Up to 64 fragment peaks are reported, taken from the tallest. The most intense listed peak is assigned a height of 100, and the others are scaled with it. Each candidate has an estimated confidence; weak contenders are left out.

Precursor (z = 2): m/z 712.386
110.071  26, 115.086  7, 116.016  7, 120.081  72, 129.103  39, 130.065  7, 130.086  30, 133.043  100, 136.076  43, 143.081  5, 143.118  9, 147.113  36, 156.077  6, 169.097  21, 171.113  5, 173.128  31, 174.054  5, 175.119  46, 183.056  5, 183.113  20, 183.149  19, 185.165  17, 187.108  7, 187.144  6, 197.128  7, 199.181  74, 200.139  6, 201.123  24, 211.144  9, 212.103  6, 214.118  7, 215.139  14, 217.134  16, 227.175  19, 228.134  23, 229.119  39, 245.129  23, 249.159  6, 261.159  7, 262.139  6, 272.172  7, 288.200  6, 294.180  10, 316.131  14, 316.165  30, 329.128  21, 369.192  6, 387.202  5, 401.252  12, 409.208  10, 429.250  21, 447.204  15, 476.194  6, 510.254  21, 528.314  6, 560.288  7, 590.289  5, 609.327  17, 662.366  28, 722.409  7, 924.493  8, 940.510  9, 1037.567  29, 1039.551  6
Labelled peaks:
ion	m/z
immonium C(cam)	133.043
a2	199.181
immonium F	120.081
y1-H2O	129.103
y1	147.113
int(PAF)	316.165
y1-NH3	130.086
y9	1037.567
y4	510.254
int(PAFI)	429.250
int(C[+57.0215]PA)	329.128
b2	227.175
y5	609.327
y3	409.208
y8	940.510
y6	722.409
int(PAFIV)	528.314
int(C[+57.0215]PAF)	476.194
y2	262.139
b3-H2O	369.192
y10-H2O++	590.289
b3	387.202
Best candidate: LLC[+57.0215]PAFIVTFDK
Confidence: 0.99
Matched intensity: 49%; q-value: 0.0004; From protein: SFRICE_026461 (SFRICE_026461, A0A2H1WB62); Position in protein: 104-115; Observed mass: 1422.757 Da; Order taken from the database: A5-F6

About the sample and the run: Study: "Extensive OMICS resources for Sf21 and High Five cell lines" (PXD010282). Organisms in this study: Spodoptera frugiperda and Trichoplusia ni. The sample: strain: Sf21; material: cells; extract: tryptic peptides, high pH reversed-phase prefractionated; method: MaxQuant Andromeda peak list, HCD FTMS. Digested with trypsin. Charge deconvolution was applied to those fragments whose charge was readable.